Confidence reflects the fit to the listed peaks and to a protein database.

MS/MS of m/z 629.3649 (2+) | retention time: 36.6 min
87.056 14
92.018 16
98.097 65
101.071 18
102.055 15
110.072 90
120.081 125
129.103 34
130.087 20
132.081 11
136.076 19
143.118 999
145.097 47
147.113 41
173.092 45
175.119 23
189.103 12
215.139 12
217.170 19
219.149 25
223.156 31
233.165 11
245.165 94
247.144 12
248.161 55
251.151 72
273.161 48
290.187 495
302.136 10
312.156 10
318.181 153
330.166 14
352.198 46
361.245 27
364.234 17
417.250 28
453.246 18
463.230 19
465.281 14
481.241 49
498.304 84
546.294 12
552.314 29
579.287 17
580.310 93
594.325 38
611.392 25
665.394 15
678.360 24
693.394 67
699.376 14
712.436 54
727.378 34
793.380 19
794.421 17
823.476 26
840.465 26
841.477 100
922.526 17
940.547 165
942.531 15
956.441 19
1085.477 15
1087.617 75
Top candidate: (cam)-LFVETLHITK [probable, 85%]
Elemental formula: C59H96N14O16; Share of listed intensity explained: 75%; Bond coverage: 9 of 9
Assigned peaks: 102.06 -> Imm-E; 110.07 -> Imm-H; 120.08 -> Imm-F; 129.10 -> y1-H2O; 130.09 -> y1-NH3; 143.12 -> a1; 147.11 -> y1; 215.14 -> int TL; 219.15 -> int FV-CO; 223.16 -> int LH-CO; 247.14 -> int FV; 248.16 -> y2; 251.15 -> int LH; 290.19 -> a2; 312.16 -> int VET-H2O; 318.18 -> b2; 330.17 -> int VET; 352.20 -> int TLH; 361.25 -> y3; 364.23 -> int LHI; 417.25 -> b3; 465.28 -> int TLHI; 481.24 -> int ETLH; 498.30 -> y4; 546.29 -> b4; 611.39 -> y5; 712.44 -> y6; 841.48 -> y7; 940.55 -> y8; 1087.62 -> y9

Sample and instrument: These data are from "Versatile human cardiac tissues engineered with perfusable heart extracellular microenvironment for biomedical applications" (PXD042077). organism=Sus scrofa domesticus. Digest: trypsin. The mass spectrometer used was Q Exactive HF, with HCD as the fragmentation method.